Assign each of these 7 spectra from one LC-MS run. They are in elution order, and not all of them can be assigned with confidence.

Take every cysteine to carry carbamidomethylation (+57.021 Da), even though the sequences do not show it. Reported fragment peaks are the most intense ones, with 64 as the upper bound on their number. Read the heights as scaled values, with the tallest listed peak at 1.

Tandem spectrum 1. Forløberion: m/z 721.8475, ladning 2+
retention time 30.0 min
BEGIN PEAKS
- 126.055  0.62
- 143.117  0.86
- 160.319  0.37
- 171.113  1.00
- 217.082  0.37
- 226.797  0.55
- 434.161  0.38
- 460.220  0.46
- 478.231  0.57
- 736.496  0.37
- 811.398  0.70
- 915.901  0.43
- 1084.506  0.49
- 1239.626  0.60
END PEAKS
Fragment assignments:
mz,ion
171.113,b(2)
143.117,a(2)
811.398,y(6)
478.231,y(3)
1084.506,y(9)
460.220,y(3)-H2O
217.082,int(TD)
What it could be:
1. VATSGTDYAVW(+15.99)EK	about even

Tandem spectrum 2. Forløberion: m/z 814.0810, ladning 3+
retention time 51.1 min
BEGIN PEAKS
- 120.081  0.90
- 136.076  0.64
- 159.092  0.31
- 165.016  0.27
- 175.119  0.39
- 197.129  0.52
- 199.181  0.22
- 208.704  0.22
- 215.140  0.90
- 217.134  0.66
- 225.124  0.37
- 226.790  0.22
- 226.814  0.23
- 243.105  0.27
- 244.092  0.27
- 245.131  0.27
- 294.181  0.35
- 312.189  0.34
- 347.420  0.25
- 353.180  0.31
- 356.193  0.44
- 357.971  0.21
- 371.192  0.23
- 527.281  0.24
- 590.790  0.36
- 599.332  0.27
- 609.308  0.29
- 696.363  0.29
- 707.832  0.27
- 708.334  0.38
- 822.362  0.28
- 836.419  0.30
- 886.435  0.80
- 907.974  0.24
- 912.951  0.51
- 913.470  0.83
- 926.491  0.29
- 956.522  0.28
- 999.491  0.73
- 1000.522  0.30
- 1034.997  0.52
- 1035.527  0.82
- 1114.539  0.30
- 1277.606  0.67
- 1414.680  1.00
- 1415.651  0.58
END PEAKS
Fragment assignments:
mz,ion
1414.680,y(11)
120.081,immonium F
215.140,a(2)
886.435,y(7)
999.491,y(8)
1277.606,y(10)
136.076,immonium Y
912.951,y(15)^2+
175.119,y(1)
708.334,y(11)^2+ 13C
225.124,b(2)-H2O
294.181,int(PTL-H2O)
312.189,int(PTL)
353.180,b(3)-H2O
1114.539,y(9)
926.491,b(8)
244.092,int(QD)
707.832,y(11)^2+
371.192,b(3)
What it could be:
1. EIQPFPTLVHYDIPQDLEER picked at isotope +1	highly likely

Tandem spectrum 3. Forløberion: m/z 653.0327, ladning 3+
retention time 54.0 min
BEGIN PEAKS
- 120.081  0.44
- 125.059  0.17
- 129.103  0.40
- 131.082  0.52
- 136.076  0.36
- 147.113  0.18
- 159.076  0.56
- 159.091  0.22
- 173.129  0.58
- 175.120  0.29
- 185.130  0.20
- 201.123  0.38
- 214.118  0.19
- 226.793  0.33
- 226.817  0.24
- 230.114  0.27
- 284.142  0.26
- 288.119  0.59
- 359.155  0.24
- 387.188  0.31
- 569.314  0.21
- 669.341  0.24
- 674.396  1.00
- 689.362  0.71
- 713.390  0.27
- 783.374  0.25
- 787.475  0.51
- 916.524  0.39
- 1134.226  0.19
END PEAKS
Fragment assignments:
mz,ion
674.396,y(6)
288.119,b(3)
173.129,int(VT-CO)
159.076,b(2)
131.082,a(2)
787.475,y(7)
916.524,y(8)
201.123,int(VT)
387.188,b(4)
175.120,y(1)
230.114,int(TQ)
713.390,b(7)
359.155,int(TQE)
214.118,int(VN)
What it could be:
1. SAEVVNLVTQELGGK(+43.01)ITR	about even

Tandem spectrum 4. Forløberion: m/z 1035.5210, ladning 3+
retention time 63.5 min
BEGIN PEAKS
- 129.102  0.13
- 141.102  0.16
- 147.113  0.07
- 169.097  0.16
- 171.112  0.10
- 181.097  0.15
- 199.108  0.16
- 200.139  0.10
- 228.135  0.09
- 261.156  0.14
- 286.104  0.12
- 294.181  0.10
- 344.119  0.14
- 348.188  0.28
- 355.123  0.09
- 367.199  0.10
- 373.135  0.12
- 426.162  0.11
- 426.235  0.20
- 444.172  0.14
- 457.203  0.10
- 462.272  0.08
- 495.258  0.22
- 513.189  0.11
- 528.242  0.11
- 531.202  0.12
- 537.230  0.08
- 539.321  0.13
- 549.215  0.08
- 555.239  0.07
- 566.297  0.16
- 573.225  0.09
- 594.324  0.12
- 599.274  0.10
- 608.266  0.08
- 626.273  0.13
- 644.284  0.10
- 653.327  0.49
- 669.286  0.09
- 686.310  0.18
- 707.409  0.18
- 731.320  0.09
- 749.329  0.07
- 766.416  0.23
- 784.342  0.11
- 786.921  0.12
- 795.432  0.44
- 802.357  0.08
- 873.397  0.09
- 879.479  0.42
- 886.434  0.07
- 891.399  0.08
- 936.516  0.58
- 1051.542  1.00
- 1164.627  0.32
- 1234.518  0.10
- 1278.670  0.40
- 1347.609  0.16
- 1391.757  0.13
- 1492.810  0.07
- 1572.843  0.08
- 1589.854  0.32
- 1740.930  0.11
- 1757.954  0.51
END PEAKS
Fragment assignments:
mz,ion
1051.542,y(10)
936.516,y(9)
1757.954,y(17)
653.327,y(6)
795.432,y(15)^2+
1278.670,y(12)
1164.627,y(11)
1589.854,y(15)
348.188,y(3)
766.416,y(7)
495.258,y(4)
426.235,int(PTLN)
199.108,int(PT)
566.297,y(5)
169.097,int(PA)
141.102,int(PA-CO)
181.097,int(PT-H2O)
444.172,b(5)-H2O
261.156,y(2)
539.321,int(PTLNL)
129.102,y(1)-H2O
1391.757,y(13)
786.921,y(15)-NH3^2+
531.202,b(6)-H2O
373.135,b(4)-H2O
286.104,b(3)-H2O
594.324,int(PAPTLN)
1740.930,y(17)-NH3
171.112,int(GL)
644.284,b(7)-H2O
367.199,int(PAPT)
200.139,int(NI-CO)
228.135,int(NI)
731.320,b(8)-H2O
873.397,b(10)-H2O
802.357,b(9)-H2O
549.215,b(6)
1572.843,y(15)-NH3
891.399,b(10)
1492.810,y(14)
749.329,b(8)
147.113,y(1)
What it could be:
1. DSTSASLSAANNNIPAPTLNLN(+0.98)GLISAFSNK picked at isotope +1	highly likely

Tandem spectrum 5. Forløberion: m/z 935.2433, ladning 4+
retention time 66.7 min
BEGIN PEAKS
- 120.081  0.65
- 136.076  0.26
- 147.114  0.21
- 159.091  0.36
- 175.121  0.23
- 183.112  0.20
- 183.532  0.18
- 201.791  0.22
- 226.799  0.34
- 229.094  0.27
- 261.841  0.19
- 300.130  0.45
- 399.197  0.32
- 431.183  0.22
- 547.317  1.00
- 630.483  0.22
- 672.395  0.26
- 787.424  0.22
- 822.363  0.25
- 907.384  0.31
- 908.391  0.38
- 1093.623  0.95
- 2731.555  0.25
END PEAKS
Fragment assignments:
mz,ion
547.317,y(10)^2+
1093.623,y(10)
120.081,immonium F
300.130,b(3)
399.197,b(4)
229.094,b(2)
672.395,y(6)
147.114,y(1)
What it could be:
1. NNAVVFAGLSSQNPGVITIANAVFGSDPPINPDVLTK picked at isotope +1	less likely
2. NNAVVFAGLSSQN(+0.98)PGVITIANAVFGSDPPINPDVLTK	less likely
3. NNAVVFAGLSSQNPGVITIAN(+0.98)AVFGSDPPINPDVLTK	less likely

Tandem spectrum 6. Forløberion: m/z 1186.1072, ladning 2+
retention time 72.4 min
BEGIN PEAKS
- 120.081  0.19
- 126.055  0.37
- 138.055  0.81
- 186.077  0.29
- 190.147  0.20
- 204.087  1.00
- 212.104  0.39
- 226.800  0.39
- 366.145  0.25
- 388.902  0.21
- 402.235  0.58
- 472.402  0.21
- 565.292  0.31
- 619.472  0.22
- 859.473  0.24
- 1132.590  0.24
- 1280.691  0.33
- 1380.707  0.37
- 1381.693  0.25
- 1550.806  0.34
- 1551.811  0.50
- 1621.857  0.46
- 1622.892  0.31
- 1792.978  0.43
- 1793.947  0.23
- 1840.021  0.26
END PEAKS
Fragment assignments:
mz,ion
1551.811,y(13) 13C
1621.857,y(14)
1380.707,y(11)
1550.806,y(13)
366.145,b(3)
859.473,y(7)
1132.590,y(9)
120.081,immonium F
What it could be:
1. AMYNVGLAGLTFWSPNVNIFR picked at isotope +1	more likely than not
2. AMYN(+0.98)VGLAGLTFWSPNVNIFR	less likely

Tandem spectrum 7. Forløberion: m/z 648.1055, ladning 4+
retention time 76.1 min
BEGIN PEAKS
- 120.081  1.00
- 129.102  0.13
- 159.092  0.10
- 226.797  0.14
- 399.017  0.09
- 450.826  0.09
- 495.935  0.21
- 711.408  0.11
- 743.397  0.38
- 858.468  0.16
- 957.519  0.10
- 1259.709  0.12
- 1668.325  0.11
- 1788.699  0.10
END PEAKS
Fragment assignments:
mz,ion
120.081,immonium F
743.397,y(13)^2+
495.935,y(13)^3+
858.468,b(8)
129.102,y(1)-H2O
1259.709,y(11)
711.408,b(7)
What it could be:
1. TLKPGDVFVFPEGLIHFQFNVGK	about even

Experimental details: This one is from Olea europaea subsp. europaea. Conditioned medium centrifuged, filtered (0.45/0.22 µm), lyophilized, TCA/acetone precipitated (or loaded directly), S-Trap trypsin digestion, C18 StageTip cleanup; nanoLC on 50 cm C18, 90 min gradient, Orbitrap Exploris 240 positive DDA top20 HCD. Experimental condition: strain: cultivar Galega vulgar, embryogenic line; material: conditioned culture medium (secretome). The digesting enzyme was trypsin. Source instrument: Orbitrap Exploris 240.